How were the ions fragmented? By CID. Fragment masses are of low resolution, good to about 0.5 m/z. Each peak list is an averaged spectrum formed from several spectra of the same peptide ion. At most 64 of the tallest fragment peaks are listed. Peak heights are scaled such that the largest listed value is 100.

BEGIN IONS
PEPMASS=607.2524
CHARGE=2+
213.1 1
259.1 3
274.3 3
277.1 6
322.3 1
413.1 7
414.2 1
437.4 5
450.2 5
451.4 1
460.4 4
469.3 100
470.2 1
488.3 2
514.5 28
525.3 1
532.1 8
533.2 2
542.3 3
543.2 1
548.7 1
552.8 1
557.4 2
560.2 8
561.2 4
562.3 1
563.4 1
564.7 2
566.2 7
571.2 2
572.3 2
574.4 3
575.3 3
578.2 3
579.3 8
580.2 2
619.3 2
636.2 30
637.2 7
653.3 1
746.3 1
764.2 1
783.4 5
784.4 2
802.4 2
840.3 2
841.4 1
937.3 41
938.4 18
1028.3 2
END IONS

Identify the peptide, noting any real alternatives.
  EM[Oxidation]PGFGEQM[Oxidation]R, very high

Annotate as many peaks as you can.
259.1 b2-18, 277.1 b2, 413.1 b4-18, 414.2 b4-18 13C, 450.2 y3, 451.4 y3 13C, 469.3 y8^2, 560.2 b5-18, 578.2 b5, 579.3 y4, 580.2 y4 13C, 636.2 y5, 637.2 y5 13C, 783.4 y6, 784.4 y6 13C, 937.3 y8, 938.4 y8 13C

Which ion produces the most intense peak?
You are looking at y8^2 at m/z 469.3, which corresponds to the last 8 residues (PGFGEQMR), charge 2+.

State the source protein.
Molybdopterin adenylyltransferase (mog, P0AF03), residues 95 to 104.